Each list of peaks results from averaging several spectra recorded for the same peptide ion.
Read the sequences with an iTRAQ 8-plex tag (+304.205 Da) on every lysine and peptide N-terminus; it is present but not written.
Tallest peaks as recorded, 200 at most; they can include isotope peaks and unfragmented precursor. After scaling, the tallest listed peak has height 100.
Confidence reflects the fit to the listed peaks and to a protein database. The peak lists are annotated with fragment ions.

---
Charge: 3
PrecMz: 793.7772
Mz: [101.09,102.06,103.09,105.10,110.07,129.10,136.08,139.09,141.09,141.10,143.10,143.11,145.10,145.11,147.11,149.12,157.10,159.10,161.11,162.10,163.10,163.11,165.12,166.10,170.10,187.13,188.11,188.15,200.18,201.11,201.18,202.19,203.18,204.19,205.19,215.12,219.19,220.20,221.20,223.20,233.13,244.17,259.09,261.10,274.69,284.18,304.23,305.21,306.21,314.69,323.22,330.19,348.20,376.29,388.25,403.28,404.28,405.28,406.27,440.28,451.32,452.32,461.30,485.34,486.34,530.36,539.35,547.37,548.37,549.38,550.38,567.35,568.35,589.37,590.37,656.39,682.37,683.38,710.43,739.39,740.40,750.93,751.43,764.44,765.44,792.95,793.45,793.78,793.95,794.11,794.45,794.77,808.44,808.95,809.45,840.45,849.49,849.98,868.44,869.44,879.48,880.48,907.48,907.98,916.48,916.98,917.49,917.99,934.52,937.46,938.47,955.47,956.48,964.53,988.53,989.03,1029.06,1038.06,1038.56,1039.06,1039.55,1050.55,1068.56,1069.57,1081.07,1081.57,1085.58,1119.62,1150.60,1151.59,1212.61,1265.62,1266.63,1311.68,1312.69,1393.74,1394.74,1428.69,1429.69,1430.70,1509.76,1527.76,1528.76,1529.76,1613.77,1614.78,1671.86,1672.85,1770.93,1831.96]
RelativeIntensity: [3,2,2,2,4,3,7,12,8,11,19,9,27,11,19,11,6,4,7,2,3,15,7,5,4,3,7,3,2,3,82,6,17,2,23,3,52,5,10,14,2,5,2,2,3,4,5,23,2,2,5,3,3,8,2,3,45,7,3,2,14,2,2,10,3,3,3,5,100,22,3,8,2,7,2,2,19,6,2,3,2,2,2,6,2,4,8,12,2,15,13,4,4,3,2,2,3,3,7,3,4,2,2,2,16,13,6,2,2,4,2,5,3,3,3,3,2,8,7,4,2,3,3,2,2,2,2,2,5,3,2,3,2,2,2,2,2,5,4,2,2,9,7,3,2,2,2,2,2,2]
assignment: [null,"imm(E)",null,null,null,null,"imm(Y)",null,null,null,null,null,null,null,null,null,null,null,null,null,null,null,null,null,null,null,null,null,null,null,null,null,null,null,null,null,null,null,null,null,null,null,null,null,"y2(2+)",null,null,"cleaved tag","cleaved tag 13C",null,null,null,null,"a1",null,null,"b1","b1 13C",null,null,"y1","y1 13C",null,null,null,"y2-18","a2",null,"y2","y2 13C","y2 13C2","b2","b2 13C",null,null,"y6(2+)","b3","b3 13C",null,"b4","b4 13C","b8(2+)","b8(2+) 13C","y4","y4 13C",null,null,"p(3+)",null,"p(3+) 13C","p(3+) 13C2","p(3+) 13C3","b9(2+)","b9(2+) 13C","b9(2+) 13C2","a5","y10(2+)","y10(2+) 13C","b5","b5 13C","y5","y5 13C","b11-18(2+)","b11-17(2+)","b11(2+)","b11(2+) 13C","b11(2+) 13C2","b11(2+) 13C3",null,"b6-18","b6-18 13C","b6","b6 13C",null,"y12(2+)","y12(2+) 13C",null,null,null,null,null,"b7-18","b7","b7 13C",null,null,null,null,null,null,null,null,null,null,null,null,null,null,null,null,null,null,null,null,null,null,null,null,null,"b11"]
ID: VYDGESLKDTDPK [very strong, 99%]
Mods: only the fixed ones
Explained intensity: 42%
Cleavages seen: 11 of 12
Protein match: Serine/threonine kinase YeaG (yeaG, P0ACY3)
Protein's organism: Escherichia coli
Residues the ladder does not order: T10-D11

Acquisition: Biological source: Escherichia coli. Frag. method: HCD.